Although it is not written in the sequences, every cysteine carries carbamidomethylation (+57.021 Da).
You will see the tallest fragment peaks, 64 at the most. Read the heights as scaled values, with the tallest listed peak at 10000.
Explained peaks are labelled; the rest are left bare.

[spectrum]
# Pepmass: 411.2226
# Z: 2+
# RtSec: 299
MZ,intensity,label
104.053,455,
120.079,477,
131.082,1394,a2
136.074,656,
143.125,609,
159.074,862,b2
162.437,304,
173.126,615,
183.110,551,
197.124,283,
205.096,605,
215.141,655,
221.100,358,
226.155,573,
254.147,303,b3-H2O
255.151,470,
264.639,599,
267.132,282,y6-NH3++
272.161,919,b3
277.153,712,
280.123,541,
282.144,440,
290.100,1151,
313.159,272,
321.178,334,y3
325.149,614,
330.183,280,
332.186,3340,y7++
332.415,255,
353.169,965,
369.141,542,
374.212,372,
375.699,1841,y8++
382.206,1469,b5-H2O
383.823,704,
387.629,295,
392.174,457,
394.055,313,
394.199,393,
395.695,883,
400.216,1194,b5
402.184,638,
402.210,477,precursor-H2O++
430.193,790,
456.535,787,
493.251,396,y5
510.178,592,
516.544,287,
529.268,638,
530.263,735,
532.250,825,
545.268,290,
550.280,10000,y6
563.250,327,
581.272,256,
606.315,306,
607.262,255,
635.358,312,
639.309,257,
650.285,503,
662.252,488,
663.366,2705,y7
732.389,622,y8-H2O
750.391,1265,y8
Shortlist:
1) ASIGATSSK [fairly high, 95%]
PTMs: none
Chemical formula: C33H60N10O14
Theoretical neutral mass: 820.4290 Da
Matched intensity: 53%
Organism: Homo sapiens
Measured neutral mass: 820.431 Da

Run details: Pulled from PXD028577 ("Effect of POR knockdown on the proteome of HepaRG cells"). Sample species: Homo sapiens. Conditions of this sample: strain: HepaRG; material: differentiated HepaRG cells. Digest: trypsin. The data come from 6550 iFunnel Q-TOF LC/MS.